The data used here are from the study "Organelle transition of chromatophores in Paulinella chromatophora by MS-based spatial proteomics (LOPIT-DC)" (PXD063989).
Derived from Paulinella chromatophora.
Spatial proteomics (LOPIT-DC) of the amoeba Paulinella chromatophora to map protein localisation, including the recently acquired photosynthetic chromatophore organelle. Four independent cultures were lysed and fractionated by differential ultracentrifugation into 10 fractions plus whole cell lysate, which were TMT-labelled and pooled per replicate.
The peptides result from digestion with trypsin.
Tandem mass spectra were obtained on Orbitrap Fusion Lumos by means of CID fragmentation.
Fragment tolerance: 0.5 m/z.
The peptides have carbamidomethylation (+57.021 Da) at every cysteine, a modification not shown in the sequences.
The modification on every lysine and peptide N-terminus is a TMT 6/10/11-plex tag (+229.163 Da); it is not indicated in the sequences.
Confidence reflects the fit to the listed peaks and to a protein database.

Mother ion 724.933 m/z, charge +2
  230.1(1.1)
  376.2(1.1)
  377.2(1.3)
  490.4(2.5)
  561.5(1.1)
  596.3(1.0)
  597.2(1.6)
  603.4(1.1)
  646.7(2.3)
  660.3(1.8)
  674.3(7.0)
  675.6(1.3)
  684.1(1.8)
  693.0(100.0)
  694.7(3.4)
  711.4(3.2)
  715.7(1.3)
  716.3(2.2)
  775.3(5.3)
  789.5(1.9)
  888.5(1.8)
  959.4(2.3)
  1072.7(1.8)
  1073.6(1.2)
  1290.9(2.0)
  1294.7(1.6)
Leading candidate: M(+15.99)LAVDAINK
Chance of being right: 0.99
Runners-up: -
Mods: oxidation on M1 | Molecular formula: C58[13C]8H115N13[15N]2O18S | Theoretical neutral mass: 1447.8474 Da | Cleavages seen: 3 of 8 | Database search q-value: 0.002
Explained peaks:
376.2,y1
603.4,y3
674.3,y4
775.3,b5